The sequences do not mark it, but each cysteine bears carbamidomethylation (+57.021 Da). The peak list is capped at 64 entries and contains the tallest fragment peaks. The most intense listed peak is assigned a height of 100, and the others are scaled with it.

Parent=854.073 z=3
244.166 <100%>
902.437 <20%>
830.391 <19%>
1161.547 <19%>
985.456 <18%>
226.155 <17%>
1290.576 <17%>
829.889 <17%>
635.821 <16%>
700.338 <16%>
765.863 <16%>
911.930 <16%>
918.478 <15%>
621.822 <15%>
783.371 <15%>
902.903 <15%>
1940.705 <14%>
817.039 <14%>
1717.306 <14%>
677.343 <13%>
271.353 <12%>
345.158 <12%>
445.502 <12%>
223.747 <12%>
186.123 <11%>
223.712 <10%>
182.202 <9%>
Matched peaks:
244.166: y2 +PK
902.437: y7
1161.547: y9 +MQ
1290.576: y10 +E
677.343: b7
918.478: b9 +QI
635.821: b13++
700.338: b14++ +E
765.863: b15++ +M
829.889: b16++ +Q
226.155: y2-H2O
902.903: b17-NH3++
186.123: internal GK
830.391: b16++ isotope
Top hit: [Delta:H(2)C(2)]-GGVGKDHQIGTGHEMQYFYGQPK [less likely]
Measured neutral mass: 2559.197 Da

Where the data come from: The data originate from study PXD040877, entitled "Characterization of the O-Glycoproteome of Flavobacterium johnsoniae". The sample was prepared from Flavobacterium johnsoniae UW101. Experimental condition: strain: UW101; extract: SDS-PAGE gel bands, trypsin digest. Protein digestion was performed with trypsin. MS used: Orbitrap Fusion Lumos.